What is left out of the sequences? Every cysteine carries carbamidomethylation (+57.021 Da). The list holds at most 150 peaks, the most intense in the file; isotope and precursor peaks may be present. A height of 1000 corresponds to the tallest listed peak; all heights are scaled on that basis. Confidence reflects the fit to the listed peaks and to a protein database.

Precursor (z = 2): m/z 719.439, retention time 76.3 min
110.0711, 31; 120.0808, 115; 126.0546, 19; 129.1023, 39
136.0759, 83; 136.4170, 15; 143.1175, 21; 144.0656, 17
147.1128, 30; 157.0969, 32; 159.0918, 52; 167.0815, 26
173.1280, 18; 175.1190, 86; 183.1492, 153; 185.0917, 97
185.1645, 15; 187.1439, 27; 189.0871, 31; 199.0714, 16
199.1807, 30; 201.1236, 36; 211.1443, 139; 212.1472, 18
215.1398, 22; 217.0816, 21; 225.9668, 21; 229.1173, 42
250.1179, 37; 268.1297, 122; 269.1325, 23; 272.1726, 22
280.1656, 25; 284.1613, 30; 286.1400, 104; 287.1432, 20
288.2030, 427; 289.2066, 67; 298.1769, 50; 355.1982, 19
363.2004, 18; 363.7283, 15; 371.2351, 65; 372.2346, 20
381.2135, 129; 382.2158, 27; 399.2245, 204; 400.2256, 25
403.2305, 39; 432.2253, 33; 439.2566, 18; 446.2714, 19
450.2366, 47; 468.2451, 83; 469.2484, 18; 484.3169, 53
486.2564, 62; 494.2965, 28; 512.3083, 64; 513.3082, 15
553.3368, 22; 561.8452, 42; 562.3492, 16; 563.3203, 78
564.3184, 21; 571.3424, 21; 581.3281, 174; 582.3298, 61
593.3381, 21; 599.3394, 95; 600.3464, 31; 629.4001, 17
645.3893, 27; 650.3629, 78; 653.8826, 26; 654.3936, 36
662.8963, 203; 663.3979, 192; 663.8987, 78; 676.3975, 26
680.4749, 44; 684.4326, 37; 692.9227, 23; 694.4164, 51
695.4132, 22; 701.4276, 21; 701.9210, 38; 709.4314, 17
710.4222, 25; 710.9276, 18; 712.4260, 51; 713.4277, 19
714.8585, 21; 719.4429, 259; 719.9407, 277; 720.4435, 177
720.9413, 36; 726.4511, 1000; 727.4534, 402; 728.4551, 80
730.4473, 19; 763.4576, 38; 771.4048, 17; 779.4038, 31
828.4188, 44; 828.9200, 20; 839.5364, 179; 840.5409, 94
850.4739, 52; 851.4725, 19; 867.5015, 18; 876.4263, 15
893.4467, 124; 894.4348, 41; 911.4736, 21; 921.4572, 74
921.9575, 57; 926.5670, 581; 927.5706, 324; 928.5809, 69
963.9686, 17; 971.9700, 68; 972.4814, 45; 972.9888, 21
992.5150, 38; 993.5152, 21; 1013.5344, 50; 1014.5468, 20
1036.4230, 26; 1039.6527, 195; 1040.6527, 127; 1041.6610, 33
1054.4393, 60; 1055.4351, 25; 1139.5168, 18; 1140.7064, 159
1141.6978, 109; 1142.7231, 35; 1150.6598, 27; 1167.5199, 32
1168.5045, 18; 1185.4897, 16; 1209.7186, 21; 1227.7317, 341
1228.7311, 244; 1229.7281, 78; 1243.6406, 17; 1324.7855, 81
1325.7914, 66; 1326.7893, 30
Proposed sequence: IPSTLSIPLIDLR (confidence 99%)
PTMs: none | Cleavages seen: 11 of 12 | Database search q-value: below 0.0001 | Observed mass: 1436.863 Da | Order taken from the database: none
Annotated peaks:
y1 +R: 175.12
y2 +L: 288.20
y3 +D: 403.23
y5 +LI: 629.40
y6 +P: 726.45
y6(2+): 363.73
y7 +I: 839.54
y8 +S: 926.57
y9 +L: 1039.65
y10 +T: 1140.71
y11 +S: 1227.73
y12 +P: 1324.79
y12(2+): 662.90
b2 +IP: 211.14
b3 +S: 298.18
b4 +T: 399.22
b5 +L: 512.31
b6 +S: 599.34
b7 +I: 712.43
y6-NH3: 709.43
y10-H2O(2+): 561.85
y11-H2O: 1209.72
b3-H2O: 280.17
b4-H2O: 381.21
b5-H2O: 494.30
b6-H2O: 581.33
b7-H2O: 694.42
a2: 183.15
a5: 484.32
a6: 571.34
a7: 684.43
precursor(2+): 719.44
int PS-CO: 157.10
int PS-H2O: 167.08
int LS-CO: 173.13
int PS: 185.09
int TL-CO: 187.14
int ST: 189.09
int LS: 201.12
int TL: 215.14
int ID: 229.12
int PST-H2O: 268.13
int PST: 286.14
int PLID: 439.26
int PSTLS: 486.26
b2 isotope: 212.15
int PST-H2O isotope: 269.13
int PST isotope: 287.14
y2 isotope: 289.21
b4-H2O isotope: 382.22
b4 isotope: 400.23
b5 isotope: 513.31
y10-H2O(2+) isotope: 562.35
b6-H2O isotope: 582.33
b6 isotope: 600.35
y12(2+) isotope: 663.40
y12(2+) 2nd isotope: 663.90
b7-H2O isotope: 695.41
b7 isotope: 713.43
precursor(2+) isotope: 719.94
precursor(2+) 2nd isotope: 720.44
precursor(2+) 3rd isotope: 720.94
y6 isotope: 727.45
y6 2nd isotope: 728.46
y7 isotope: 840.54
y8 isotope: 927.57
y8 2nd isotope: 928.58
y9 isotope: 1040.65
y9 2nd isotope: 1041.66
y11 isotope: 1228.73
y11 2nd isotope: 1229.73
y12 isotope: 1325.79
y12 2nd isotope: 1326.79

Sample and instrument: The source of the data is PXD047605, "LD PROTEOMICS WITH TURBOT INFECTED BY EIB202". Species: Scophthalmus maximus. Sample conditions: material: liver lipid droplets; time: 48 hours post-injection; treatment: PBS injection (control). Cleaved with trypsin. Peptides were fragmented with HCD and the spectra were recorded on Q Exactive HF.